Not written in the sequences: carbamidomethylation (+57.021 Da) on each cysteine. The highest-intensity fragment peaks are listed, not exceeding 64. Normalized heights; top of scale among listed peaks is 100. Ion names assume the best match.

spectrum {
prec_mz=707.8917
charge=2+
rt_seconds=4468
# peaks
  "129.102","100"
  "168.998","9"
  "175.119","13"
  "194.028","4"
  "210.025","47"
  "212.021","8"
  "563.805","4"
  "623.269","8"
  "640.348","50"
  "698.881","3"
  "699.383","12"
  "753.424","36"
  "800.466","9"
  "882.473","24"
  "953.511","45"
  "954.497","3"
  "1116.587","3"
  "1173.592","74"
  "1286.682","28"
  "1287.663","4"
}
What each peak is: y1 = 175.119; y6 = 640.348; y7 = 753.424; y8 = 882.473; y9 = 953.511; y10 = 1116.587; y11 = 1173.592; y12 = 1286.682; p-H2O²⁺ = 698.881; p-NH3²⁺ = 699.383
Best candidate: KLGYAEIGTAHVR (confident, 99%)
Modifications: none; Elemental formula: C63H103N19O18; Monoisotopic mass: 1413.7728 Da; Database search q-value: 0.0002; Source protein: Endolytic peptidoglycan transglycosylase RlpA (rlpA, Q88DM1); Residues: 176-188; Organism: Pseudomonas putida

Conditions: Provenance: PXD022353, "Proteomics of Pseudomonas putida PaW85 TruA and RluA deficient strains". Species of origin: Pseudomonas putida KT2440. The sample: strain: PaW85 (KT2440 isogenic); material: whole cells; genotype: rluA deletion; medium: M9 glucose + casamino acids; time: mid-log phase. The digestion used trypsin. Note that the instrument was LTQ Orbitrap XL.